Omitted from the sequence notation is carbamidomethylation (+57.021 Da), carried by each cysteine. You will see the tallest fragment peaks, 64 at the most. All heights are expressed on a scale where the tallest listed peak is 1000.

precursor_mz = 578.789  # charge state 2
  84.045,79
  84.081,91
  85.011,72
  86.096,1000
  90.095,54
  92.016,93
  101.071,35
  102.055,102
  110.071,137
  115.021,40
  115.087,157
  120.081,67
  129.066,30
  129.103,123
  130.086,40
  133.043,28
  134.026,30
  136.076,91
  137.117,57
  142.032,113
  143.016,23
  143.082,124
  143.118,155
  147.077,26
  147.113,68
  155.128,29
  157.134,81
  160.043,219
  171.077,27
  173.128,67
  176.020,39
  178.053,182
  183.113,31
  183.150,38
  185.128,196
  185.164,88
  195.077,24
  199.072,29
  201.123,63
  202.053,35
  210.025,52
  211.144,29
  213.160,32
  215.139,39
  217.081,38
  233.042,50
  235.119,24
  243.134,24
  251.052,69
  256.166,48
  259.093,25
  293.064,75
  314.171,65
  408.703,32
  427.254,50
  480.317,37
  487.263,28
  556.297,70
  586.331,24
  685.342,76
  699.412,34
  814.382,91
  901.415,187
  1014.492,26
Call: AALSEEELER[+10.0083]
Chance of being right: 99%
Also possible: none
Molecular formula: C41[13C]6H79N9[15N]4O20
Intensity explained: 50%
Cleavages seen: 8 of 9
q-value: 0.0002
Peak identities: 185.128 y1+; 314.171 y2+; 427.254 y3+; 556.297 y4+; 685.342 y5+; 814.382 y6+; 901.415 y7+; 1014.492 y8+; 143.082 b2+; 256.166 b3+; 115.087 a2+; 173.128 LS-CO internal; 183.113 LS-H2O internal; 199.072 SE-H2O internal; 201.123 LS internal; 215.139 EL-CO internal; 217.081 SE internal; 243.134 EL internal; 259.093 EE internal; 84.045 immonium E-H2O; 86.096 immonium L/I; 102.055 immonium E

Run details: The sample derives from Homo sapiens. Recorded for this sample: strain: HEK293; material: cells; extract: streptavidin pulldown; silac mix: light naive cells vs heavy SBP-tagged eIF4A1-expressing cells. Digestion enzyme: trypsin. Instrument | Q Exactive.